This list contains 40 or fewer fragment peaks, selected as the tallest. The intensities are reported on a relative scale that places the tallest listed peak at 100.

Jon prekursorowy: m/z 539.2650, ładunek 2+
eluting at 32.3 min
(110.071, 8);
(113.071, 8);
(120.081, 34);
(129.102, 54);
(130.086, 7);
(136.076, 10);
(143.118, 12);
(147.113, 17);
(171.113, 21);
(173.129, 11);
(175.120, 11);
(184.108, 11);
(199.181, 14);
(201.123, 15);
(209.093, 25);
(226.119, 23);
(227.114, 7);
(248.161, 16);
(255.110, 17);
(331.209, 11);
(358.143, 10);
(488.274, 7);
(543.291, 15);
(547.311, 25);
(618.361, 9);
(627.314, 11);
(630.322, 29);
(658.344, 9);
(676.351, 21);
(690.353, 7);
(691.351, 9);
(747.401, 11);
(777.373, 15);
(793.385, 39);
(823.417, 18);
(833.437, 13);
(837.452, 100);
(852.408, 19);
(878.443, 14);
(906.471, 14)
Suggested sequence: [Delta:H(2)C(2)]-NNFEGEITK
Match probability: 90%
Other candidates: nothing close
Mods: an acetaldehyde adduct on the N-terminus; Monoisotopic mass: 1076.5138 Da; Share of listed intensity explained: 32%; Bond coverage: 5 of 8; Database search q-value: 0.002; From protein: Protein disulfide-isomerase (P4hb, P09103); Location: 216-224; Protein's organism: Mus musculus; Stretches of unproven order: N1-N2, G5-I7
Marked peaks: 113.071 (a1) | 120.081 (imm(F)) | 129.102 (y1-H2O) | 130.086 (y1-NH3) | 147.113 (y1) | 227.114 (a2) | 248.161 (y2) | 255.110 (b2) | 547.311 (y5) | 658.344 (y6-H2O) | 676.351 (y6) | 823.417 (y7)

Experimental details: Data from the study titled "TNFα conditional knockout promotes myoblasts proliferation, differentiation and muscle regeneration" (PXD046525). The sample originates from Mus musculus. Experimental condition: material: primary myoblasts; genotype: floxed control (Tnf flox); time: 2 days differentiation; extract: nuclear protein fraction. Proteolytic enzyme: trypsin. Fragment spectra were generated by HCD and measured on Orbitrap Exploris 480.